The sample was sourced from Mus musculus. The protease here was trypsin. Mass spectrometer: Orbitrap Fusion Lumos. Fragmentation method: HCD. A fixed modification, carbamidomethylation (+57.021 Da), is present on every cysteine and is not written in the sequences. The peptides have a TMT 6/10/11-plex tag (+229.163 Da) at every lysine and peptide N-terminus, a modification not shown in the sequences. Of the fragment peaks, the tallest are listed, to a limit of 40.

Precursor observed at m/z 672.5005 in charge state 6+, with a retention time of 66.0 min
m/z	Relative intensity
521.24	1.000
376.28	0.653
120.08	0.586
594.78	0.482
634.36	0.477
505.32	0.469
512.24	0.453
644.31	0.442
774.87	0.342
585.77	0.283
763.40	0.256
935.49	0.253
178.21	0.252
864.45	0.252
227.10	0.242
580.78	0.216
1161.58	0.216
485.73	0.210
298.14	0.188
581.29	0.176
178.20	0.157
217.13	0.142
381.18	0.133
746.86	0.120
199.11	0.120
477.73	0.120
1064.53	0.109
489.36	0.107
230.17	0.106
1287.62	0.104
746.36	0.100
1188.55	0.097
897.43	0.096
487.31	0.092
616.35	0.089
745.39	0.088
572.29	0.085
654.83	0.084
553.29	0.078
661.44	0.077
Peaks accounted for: {"376.28": "y1", "505.32": "y2", "634.36": "y3", "763.40": "y4", "864.45": "y5", "935.49": "y6", "1064.53": "y7", "1161.58": "y8", "581.29": "y8(2+)", "654.83": "y9(2+)", "553.29": "b3", "485.73": "b7(2+)", "521.24": "b8(2+)", "1188.55": "b9", "594.78": "b9(2+)", "1287.62": "b10", "644.31": "b10(2+)", "746.36": "b12(2+)", "774.87": "b13(2+)", "487.31": "y2-18", "616.35": "y3-18", "745.39": "y4-18", "572.29": "y8-18(2+)", "512.24": "b8-18(2+)", "585.77": "b9-18(2+)", "199.11": "internal PE-28", "227.10": "internal PE", "298.14": "internal PEA", "120.08": "Imm-F", "230.17": "whole tag", "746.86": "b12(2+)+i"}
Hits:
#1 ADHSSENAFVFGGPFLTDESSLLAFPEATEEEK	0.80
#2 ADHASENSFVFGGPFLTDESSLLAFPEATEEEK	0.05
Another sequence also explains some of the peaks.
Measured neutral mass: 4028.959 Da